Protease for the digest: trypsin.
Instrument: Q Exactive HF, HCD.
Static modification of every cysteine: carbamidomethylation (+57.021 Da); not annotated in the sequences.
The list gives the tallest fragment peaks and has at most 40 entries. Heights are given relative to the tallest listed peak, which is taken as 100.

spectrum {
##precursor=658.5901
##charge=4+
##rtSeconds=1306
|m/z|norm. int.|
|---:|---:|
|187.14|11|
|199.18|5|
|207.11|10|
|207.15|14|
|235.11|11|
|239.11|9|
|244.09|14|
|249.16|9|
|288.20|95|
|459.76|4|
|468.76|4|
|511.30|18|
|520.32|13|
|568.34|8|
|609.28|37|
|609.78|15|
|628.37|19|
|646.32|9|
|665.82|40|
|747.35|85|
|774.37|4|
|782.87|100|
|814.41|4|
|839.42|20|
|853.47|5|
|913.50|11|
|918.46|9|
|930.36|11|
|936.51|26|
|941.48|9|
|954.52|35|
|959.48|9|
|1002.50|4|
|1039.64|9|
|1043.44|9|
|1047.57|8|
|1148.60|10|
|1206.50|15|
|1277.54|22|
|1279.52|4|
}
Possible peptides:
1. GDTIKLPAGTIAYLANRDDNEDLR	good
Mods: none; Calculated monoisotopic mass: 2630.3300 Da; Mass error: +0.5 ppm; Share of listed intensity explained: 69%; Backbone bonds with an ion: 10 of 23; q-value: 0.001; Order not shown by the fragments: G1-L6, P7-A8, A15-D19, N20-D22, L23-R24
Matched peaks: AY-CO internal 207.11, AY internal 235.11, NE internal 244.09, y(2) 288.20, b(10)-H2O++ 468.76, y(10)++ 609.28, b(6) 628.37, y(5) 646.32, y(11)++ 665.82, y(12)++ 747.35, y(13)++ 782.87, y(14)++ 839.42, b(9) 853.47, y(16)++ 918.46, b(10)-H2O 936.51, b(10) 954.52, y(18)++ 1002.50